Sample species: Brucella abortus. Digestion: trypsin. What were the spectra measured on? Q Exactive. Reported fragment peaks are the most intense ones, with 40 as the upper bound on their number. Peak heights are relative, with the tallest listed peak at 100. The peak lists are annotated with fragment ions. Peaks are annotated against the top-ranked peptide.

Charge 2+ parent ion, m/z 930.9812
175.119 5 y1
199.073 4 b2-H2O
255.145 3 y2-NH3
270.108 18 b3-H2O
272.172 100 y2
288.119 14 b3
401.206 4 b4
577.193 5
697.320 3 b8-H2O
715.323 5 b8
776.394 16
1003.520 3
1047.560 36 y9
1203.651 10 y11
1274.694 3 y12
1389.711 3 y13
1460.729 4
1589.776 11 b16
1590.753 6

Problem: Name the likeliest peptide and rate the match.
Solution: DTAIADAGVPVLHVDDPR
Confidence in the match: very strong